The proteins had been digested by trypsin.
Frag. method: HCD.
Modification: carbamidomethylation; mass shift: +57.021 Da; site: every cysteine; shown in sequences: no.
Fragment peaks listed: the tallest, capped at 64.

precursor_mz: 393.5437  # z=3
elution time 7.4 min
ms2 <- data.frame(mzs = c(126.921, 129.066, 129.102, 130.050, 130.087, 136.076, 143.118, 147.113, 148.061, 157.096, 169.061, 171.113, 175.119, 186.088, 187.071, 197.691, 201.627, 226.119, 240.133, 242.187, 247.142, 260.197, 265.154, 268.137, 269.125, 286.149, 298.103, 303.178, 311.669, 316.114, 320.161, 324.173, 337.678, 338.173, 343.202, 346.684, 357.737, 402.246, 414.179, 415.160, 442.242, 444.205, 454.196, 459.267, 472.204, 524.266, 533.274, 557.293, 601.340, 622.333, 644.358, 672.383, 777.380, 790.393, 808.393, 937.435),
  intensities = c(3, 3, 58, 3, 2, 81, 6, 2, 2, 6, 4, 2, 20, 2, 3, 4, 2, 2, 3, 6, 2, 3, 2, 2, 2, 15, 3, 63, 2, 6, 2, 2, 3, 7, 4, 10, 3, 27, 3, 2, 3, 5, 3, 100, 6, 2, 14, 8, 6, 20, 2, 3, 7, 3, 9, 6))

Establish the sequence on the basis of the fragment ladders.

Taking the precursor at m/z 393.5437 with its charge of 3+, we get a neutral mass of 1177.609 Da.

y ladder, starting at 19.018 for water plus a proton, read from the C-terminus:
y1 175.119: +156.101 = R
y2 303.178: +128.059 = Q
y3 402.246: +99.068 = V
y4 459.267: +57.021 = G
y5 622.333: +163.066 = Y
y 808.393: +186.060 = a gap consistent with W, or A + D, or E + G
y 937.435: +129.042 = E
Step from the final y ion to the whole peptide (MH+): 241.18 = a gap consistent with K + L/I

b series from the N-terminal end, starting value H+ (1.007):
b2 242.187: +241.180 = a gap consistent with K + L/I
b 557.293: +315.106 = a gap consistent with E + W
b 777.380: +220.087 = a gap consistent with G + Y
From the final b ion to the full peptide (MH+, water subtracted): 383.23 = a gap, not read here

Partial sequence: <gap 241.180>E<gap 186.060>YGVQR.

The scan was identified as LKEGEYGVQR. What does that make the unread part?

241.180 = LK (calculated 241.179)
186.060 = GE (calculated 186.064)
The peptide's calculated mass is 1177.609 Da.

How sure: 0.99
Fragment ions: {"y1": 175.119, "y2": 303.178, "y3": 402.246, "y3 2+": 201.627, "y4": 459.267, "y5": 622.333, "y5 2+": 311.669, "y7": 808.393, "y8": 937.435, "y9 2+": 533.274, "b2": 242.187, "b5": 557.293, "b7": 777.380, "y2-NH3": 286.149, "y4-NH3": 442.242, "y7-H2O": 790.393, "y9-H2O 2+": 524.266, "int(GV-CO)": 129.102, "int(GV)": 157.096, "int(EG-H2O)": 169.061, "int(EG)": 187.071, "int(EGE-H2O)": 298.103, "int(EGE)": 316.114, "int(YGV)": 320.161, "imm. Y": 136.076}